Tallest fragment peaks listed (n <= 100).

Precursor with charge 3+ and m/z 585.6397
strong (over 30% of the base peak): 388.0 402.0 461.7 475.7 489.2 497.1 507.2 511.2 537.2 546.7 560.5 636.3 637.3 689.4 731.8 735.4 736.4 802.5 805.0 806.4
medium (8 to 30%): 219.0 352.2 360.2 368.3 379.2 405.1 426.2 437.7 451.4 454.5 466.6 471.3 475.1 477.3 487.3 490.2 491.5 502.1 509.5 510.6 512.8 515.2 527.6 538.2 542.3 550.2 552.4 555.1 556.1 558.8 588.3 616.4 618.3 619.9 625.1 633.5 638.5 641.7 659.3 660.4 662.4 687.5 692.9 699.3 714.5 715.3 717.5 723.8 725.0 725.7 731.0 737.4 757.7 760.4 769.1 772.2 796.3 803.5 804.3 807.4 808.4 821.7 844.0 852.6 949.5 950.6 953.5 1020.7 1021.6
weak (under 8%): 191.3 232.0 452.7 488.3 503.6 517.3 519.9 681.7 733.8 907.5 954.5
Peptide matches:
1) IKRWFAFAVEKC[Carbamidomethyl]AE - very high
Chemical formula: C82H123N21O20S; Theoretical neutral mass: 1753.8974 Da; Share of listed intensity explained: 46%; Protein match: Probable 5-methyltetrahydropteroyltriglutamate--homocysteine methyltransferase (met26, Q9UT19); Residues: 350-363; Species: Schizosaccharomyces pombe; Measured neutral mass: 1753.897 Da
Fragment annotation:
| m/z | ion |
|---|---|
| 219.0 | y2 |
| 379.2 | y3 |
| 402.0 | b6(2+) |
| 475.7 | b7(2+) |
| 477.3 | y8(2+) |
| 507.2 | y4 |
| 511.2 | b8(2+) |
| 512.8 | y9(2+) |
| 560.5 | b9(2+) |
| 618.3 | y5-18 |
| 625.1 | b10(2+) |
| 636.3 | y5 |
| 637.3 | y5 iso1 |
| 689.4 | b11(2+) |
| 735.4 | y6 |
| 736.4 | y6 iso1 |
| 769.1 | b12(2+) |
| 802.5 | b6 |
| 803.5 | b6 iso1 |
| 806.4 | y7 |
| 807.4 | y7 iso1 |
| 821.7 | y13(2+) |
| 949.5 | b7 |
| 950.6 | b7 iso1 |
| 953.5 | y8 |
| 954.5 | y8 iso1 |
| 1020.7 | b8 |
| 1021.6 | b8 iso1 |

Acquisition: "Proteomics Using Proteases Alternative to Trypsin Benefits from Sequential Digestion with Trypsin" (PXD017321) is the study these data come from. In terms of species, the sample is from Schizosaccharomyces pombe OY26. Recorded for this sample: strain: oy26; material: whole cell lysate; extract: in-gel digest with GluC. Peptides were produced with Glu-C as the protease. Precursors were fragmented using CID; instrument: LTQ Orbitrap Elite. Fragment masses are of low resolution, good to about 0.5 m/z.